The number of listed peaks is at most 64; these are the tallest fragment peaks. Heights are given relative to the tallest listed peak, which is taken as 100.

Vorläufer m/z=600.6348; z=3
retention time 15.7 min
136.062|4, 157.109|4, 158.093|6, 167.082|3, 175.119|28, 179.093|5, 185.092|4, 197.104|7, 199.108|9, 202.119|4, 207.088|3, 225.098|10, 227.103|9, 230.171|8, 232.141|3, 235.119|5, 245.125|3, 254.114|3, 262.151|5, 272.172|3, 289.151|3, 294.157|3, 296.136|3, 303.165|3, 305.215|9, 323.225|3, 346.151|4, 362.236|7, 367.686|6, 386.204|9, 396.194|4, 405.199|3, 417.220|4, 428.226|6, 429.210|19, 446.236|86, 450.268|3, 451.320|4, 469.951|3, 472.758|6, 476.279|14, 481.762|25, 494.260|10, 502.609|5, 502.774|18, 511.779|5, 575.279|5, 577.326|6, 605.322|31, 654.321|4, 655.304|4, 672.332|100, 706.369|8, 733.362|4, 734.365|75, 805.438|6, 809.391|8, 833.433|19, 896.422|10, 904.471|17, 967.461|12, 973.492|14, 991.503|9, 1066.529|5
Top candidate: [+304.2071]-GNEEVASHPEPSSR (prob. 0.99)
Mods: a TMTpro tag on the N-terminus; Precursor error: +3.1 ppm; Matched intensity: 79%; Cleavages seen: 12 of 13; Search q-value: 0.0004; Residues the ladder does not order: P11-S12
Annotated peaks:
136.062|4 = unknown, 157.109|4 = y_1-H2O, 158.093|6 = y_1-NH3, 167.082|3 = PS-H2O internal, 175.119|28 = y_1, 179.093|5 = unknown, 185.092|4 = PS internal, 197.104|7 = SH-CO internal, 199.108|9 = PE-CO internal, 202.119|4 = unknown, 207.088|3 = SH-H2O internal, 225.098|10 = SH internal, 227.103|9 = PE internal, 230.171|8 = unknown, 232.141|3 = unknown, 235.119|5 = HP internal, 245.125|3 = y_2-NH3, 254.114|3 = unknown, 262.151|5 = y_2, 272.172|3 = unknown, 289.151|3 = unknown, 294.157|3 = unknown, 296.136|3 = ASH internal, 303.165|3 = unknown, 305.215|9 = tag ion, 323.225|3 = unknown, 346.151|4 = unknown, 362.236|7 = b_1, 367.686|6 = unknown, 386.204|9 = unknown, 396.194|4 = y_7-H2O++, 405.199|3 = y_7++, 417.220|4 = unknown, 428.226|6 = y_4-H2O, 429.210|19 = y_4-NH3, 446.236|86 = y_4, 450.268|3 = unknown, 451.320|4 = unknown, 469.951|3 = unknown, 472.758|6 = unknown, 476.279|14 = b_2, 481.762|25 = unknown, 494.260|10 = unknown, 502.609|5 = unknown, 502.774|18 = unknown, 511.779|5 = unknown, 575.279|5 = y_5, 577.326|6 = a_3, 605.322|31 = b_3, 654.321|4 = y_6-H2O, 655.304|4 = y_6-NH3, 672.332|100 = y_6, 706.369|8 = a_4, 733.362|4 = unknown, 734.365|75 = b_4, 805.438|6 = a_5, 809.391|8 = y_7, 833.433|19 = b_5, 896.422|10 = y_8, 904.471|17 = b_6, 967.461|12 = y_9, 973.492|14 = b_7-H2O, 991.503|9 = b_7, 1066.529|5 = y_10

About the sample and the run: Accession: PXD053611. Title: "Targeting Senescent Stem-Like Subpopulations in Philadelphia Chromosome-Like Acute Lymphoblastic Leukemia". The material is from Mus musculus. Sample details: run type: fraction series; material: leukemia cells from xenograft; health: CRLF2-rearranged Ph-like B-cell acute lymphoblastic leukemia; treatment: ruxolitinib in vivo; extract: TiO2 phosphopeptide enrichment; mixed channels: ruxolitinib 0, 3, 7, 28, 56 days in two xenograft models; fraction: 11. The proteins were cleaved with trypsin. Recorded with HCD fragmentation (instrument: Q Exactive HF).